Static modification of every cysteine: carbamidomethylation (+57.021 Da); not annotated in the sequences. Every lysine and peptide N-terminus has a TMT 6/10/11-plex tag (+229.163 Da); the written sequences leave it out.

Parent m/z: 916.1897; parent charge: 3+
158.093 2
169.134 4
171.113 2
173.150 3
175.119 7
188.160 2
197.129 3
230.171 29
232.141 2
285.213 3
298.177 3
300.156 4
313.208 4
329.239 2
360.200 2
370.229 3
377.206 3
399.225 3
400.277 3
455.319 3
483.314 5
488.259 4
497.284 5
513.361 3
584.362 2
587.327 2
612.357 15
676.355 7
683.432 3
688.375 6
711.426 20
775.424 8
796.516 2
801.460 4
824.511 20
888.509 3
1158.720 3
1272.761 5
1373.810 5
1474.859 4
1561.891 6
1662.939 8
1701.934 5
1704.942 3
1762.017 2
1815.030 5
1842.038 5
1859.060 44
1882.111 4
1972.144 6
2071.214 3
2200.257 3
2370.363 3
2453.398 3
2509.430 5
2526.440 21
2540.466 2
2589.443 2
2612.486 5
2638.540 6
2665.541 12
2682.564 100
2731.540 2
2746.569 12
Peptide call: M(ox)GLEVIPVTSTTNKITVQQGR
Probability correct: 99%
Modifications: oxidation on M1
Mass error: +0.3 ppm
Matched intensity: 56%
Bonds covered: 19 of 20
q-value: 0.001
Taxon: Homo sapiens
Neutral mass: 2745.547 Da
Order taken from the database: G2-L3
Annotation:
ion	m/z
y1+	175.119
y2+	232.141
y3+	360.200
y4+	488.259
y5+	587.327
y6+	688.375
y7+	801.460
y8+	1158.720
y9+	1272.761
y10+	1373.810
y11+	1474.859
y12+	1561.891
y13+	1662.939
y14+	1762.017
y15+	1859.060
y16+	1972.144
y17+	2071.214
y18+	2200.257
y20+	2370.363
b1+	377.206
b4+	676.355
b5+	775.424
b6+	888.509
y1-NH3+	158.093
y15-NH3+	1842.038
b2-CH4SO+	370.229
b3-CH4SO+	483.314
b4-CH4SO+	612.357
b5-CH4SO+	711.426
b6-CH4SO+	824.511
b14-CH4SO+	1882.111
parent+	2746.569
int(PVT)	298.177
int(GLE)	300.156
int(GLEV)	399.225
tag ion	230.171

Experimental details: Biological source: Homo sapiens. The sample: strain: iPSC line with NKX2-1 GFP and SFTPC tdTomato reporters; material: iPSC-derived alveolar epithelial type 2 cells; genotype: doxycycline-inducible KRAS G12D in AAVS1; extract: whole proteome; tmt mix: doxycycline vs vehicle. Cleavage enzyme: trypsin. These spectra were measured on Q Exactive HF-X. Peaks come from MaxQuant's processed lists, in which most multiply charged fragments are given as 1+.